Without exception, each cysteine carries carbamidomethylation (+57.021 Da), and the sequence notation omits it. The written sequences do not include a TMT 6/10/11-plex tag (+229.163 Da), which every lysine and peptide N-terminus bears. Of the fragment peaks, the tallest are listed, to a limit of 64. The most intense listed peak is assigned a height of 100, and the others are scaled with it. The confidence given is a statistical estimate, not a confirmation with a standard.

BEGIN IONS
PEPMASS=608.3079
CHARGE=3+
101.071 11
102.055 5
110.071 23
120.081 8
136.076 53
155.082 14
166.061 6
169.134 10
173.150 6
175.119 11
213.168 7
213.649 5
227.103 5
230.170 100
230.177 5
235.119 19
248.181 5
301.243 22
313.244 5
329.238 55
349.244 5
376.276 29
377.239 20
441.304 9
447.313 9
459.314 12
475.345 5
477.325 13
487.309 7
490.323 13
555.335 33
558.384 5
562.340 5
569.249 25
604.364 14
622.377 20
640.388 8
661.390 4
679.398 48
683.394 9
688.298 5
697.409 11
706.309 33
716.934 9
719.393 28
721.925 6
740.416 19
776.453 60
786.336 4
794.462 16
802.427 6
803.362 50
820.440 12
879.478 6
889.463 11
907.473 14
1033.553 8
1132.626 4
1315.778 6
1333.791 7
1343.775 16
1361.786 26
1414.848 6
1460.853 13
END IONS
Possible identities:
1) FLNDTSLPHSCFR - confident, 99%
Modifications: only the fixed ones | Elemental formula: C78[13C]4H124N21[15N]O23S | Calculated mass: 1821.9035 Da | Precursor mass error: -0.9 ppm | Intensity explained: 37% | Backbone bonds with an ion: 10 of 12 | Protein match: Unconventional myosin-Ib (MYO1B, O43795) | Residues: 499-511 | Taxon: Homo sapiens | Order taken from the database: S10-F12
Fragment matches: 230.170 cleaved tag | 803.362 y6 | 706.309 y5 | 719.393 b4 | 569.249 y4 | 110.071 imm. H | 377.239 b1 | 907.473 b6 | 604.364 b3 | 490.323 b2 | 820.440 b5 | 175.119 y1 | 889.463 b6-H2O | 120.081 imm. F | 879.478 a6 | 802.427 b5-H2O | 688.298 y5-H2O | 349.244 a1 | 786.336 y6-NH3

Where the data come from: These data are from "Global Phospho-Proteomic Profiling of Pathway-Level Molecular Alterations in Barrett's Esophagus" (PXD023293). Source species: Homo sapiens. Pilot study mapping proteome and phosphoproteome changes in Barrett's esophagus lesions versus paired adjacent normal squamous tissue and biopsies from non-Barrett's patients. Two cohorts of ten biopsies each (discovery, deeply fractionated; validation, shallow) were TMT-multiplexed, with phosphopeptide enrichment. Digested with trypsin. Measured on Q Exactive HF-X. Fragment peaks have been charge-reduced to 1+ wherever their charge could be determined.